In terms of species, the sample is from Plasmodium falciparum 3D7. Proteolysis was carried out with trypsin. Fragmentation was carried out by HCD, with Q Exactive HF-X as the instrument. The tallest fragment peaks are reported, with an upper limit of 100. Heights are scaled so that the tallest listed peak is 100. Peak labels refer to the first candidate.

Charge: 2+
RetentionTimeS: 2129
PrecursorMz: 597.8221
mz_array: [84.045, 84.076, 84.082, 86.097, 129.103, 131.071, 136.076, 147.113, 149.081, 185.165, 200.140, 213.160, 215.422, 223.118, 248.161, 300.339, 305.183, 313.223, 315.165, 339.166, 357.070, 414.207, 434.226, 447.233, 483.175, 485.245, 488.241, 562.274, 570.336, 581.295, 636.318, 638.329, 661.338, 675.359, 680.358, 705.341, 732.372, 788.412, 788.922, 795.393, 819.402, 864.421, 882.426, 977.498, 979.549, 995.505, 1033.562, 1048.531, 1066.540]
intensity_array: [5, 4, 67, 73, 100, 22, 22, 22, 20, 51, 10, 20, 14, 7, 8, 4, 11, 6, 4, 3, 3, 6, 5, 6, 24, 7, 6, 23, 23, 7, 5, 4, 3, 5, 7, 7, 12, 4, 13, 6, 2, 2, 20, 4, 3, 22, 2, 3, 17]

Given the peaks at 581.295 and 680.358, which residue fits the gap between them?
It works out to 99.063, which fits valine (V) (residue mass 99.068).

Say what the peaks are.
84.05 → immonium E-H2O
84.08 → immonium K-NH3
86.10 → immonium L/I
129.10 → y1-H2O
147.11 → y1
200.14 → b2
248.16 → y2
305.18 → y3
313.22 → b3
434.23 → y4
581.30 → y5
680.36 → y6
795.39 → y7
864.42 → y8-H2O
882.43 → y8
977.50 → y9-H2O
995.51 → y9
1048.53 → b10
1066.54 → y10

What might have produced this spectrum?
KAISDVFEGTK, 99%

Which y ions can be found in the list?
y1, y2, y3, y4, y5, y6, y7, y8, y9 and y10.

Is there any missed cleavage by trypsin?
1 missed, following K1.

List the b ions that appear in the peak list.
b2, b3 and b10.

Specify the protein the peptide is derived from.
60S ribosomal protein L1, putative (PF3D7_1441200, Q8IL58), residues 11 to 21.